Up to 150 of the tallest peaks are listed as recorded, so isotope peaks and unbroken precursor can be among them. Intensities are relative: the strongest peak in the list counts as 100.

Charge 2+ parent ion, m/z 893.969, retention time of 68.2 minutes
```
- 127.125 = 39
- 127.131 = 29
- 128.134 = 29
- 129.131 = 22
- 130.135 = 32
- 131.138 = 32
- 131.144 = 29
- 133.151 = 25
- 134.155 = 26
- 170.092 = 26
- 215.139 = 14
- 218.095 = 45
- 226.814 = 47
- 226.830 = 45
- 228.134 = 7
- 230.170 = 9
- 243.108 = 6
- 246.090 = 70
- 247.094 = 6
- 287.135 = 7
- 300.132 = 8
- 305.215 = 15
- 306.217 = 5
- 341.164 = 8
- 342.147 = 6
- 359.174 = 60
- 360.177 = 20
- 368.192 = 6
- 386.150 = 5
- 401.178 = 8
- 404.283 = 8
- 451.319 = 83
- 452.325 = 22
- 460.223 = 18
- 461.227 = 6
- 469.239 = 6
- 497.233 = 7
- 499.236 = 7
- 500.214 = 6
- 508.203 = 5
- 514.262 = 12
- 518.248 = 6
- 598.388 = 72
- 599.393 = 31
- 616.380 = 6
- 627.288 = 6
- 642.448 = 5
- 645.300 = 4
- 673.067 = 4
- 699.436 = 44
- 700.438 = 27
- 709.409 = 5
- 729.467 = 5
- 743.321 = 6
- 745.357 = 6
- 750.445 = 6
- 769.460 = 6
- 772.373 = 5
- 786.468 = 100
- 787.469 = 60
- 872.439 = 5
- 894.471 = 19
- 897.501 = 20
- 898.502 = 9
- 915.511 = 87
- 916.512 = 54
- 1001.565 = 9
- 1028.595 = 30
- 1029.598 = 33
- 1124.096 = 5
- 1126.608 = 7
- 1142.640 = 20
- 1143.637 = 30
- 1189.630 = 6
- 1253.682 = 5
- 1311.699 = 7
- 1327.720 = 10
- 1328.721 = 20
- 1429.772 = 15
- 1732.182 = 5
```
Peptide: NMLTGQNLESTFK[TMTpro]
Confidence: confident
PTMs: a TMTpro tag on K13; Calculated monoisotopic mass: 1785.9256 Da; Share of listed intensity explained: 78%; Bonds covered: 10 of 12; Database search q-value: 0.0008; Observed mass: 1785.923 Da
Assigned peaks: 127.125 -> tag reporter, 127.131 -> tag reporter, 128.134 -> tag reporter, 129.131 -> tag reporter, 130.135 -> tag reporter, 131.138 -> tag reporter, 131.144 -> tag reporter, 133.151 -> tag reporter, 134.155 -> tag reporter, 215.139 -> int(LT), 218.095 -> a2, 228.134 -> int(NL), 243.108 -> int(QN), 246.090 -> b2, 247.094 -> b2 M+1, 287.135 -> int(TGQ), 300.132 -> int(GQN), 305.215 -> whole tag, 306.217 -> whole tag M+1, 341.164 -> b3-18, 342.147 -> b3-17, 359.174 -> b3, 360.177 -> b3 M+1, 401.178 -> int(TGQN), 451.319 -> y1, 452.325 -> y1 M+1, 460.223 -> b4, 461.227 -> b4 M+1, 499.236 -> b5-18, 500.214 -> b5-17, 598.388 -> y2, 599.393 -> y2 M+1, 627.288 -> b6-18, 645.300 -> b6, 699.436 -> y3, 700.438 -> y3 M+1, 786.468 -> y4, 787.469 -> y4 M+1, 897.501 -> y5-18, 898.502 -> y5-18 M+1, 915.511 -> y5, 916.512 -> y5 M+1, 1028.595 -> y6, 1029.598 -> y6 M+1, 1142.640 -> y7, 1327.720 -> y9

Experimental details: The digestion used trypsin. The spectra were recorded on Orbitrap Fusion Lumos.